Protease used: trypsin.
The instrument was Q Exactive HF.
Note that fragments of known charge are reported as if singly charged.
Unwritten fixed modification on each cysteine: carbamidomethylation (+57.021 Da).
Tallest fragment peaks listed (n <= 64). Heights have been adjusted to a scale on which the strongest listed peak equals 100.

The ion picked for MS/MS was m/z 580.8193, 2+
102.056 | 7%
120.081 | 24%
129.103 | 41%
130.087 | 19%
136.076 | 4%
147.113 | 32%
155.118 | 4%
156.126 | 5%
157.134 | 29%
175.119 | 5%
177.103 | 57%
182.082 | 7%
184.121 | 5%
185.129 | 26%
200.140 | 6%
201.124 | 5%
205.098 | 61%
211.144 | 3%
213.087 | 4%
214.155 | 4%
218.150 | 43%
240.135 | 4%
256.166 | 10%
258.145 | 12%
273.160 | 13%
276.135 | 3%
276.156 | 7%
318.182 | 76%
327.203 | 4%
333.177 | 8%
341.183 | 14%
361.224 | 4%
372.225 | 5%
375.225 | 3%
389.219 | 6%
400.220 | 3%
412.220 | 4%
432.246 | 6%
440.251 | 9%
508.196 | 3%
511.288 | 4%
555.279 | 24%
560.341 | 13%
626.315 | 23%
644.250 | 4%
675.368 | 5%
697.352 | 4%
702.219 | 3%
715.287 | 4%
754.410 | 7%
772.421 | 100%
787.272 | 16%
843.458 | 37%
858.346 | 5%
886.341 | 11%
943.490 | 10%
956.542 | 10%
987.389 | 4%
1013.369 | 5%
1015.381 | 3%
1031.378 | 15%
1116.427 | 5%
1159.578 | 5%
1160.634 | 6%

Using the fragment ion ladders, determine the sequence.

A precursor at m/z 580.8193 with charge 2+ means a neutral mass of 1159.624 Da.

The y series goes from the C-terminus, and its starting value is water plus a proton (19.018):
y1 147.113: +128.095 = K
y2 218.150: +71.037 = A
y3 333.177: +115.027 = D
y4 432.246: +99.069 = V
y5 560.341: +128.095 = K
y6 675.368: +115.027 = D
y7 772.421: +97.053 = P
y8 843.458: +71.037 = A
y9 956.542: +113.084 = L/I
MH+ exceeds the last y ion by 204.09, corresponding to possibly F + G (order not shown)

b ions, from the N-terminus, starting at a proton (1.007):
b2 205.098: +204.091 = possibly F + G (order not shown)
b3 318.182: +113.084 = L/I
b4 389.219: +71.037 = A
b 943.490: +554.271 = a stretch that the mass alone does not identify
What is left from the last b ion to MH+ less water: 199.13 = possibly A + K (order not shown)

The steps fix [204.091 Da]LAPDKVDAK, where a mass stands for residues that they leave open. Each L may be isoleucine.

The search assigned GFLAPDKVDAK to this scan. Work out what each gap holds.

- GF: calculated 204.090, observed 204.091
Peptide mass: 1159.624 Da (calculated).

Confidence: firm
Marked peaks: 120.08 imm. F, 129.10 y1-H2O, 130.09 y1-NH3, 147.11 y1, 157.13 int LA-CO, 177.10 a2, 185.13 int LA, 200.14 y2-H2O, 201.12 y2-NH3, 205.10 b2, 213.09 int PD, 218.15 y2, 318.18 b3, 333.18 y3, 341.18 int PDK, 361.22 a4, 389.22 b4, 412.22 int APDK, 432.25 y4, 440.25 int PDKV, 555.28 int PDKVD, 560.34 y5, 626.32 int PDKVDA, 675.37 y6, 754.41 y7-H2O, 772.42 y7, 843.46 y8, 943.49 b9, 956.54 y9, 1160.63 precursor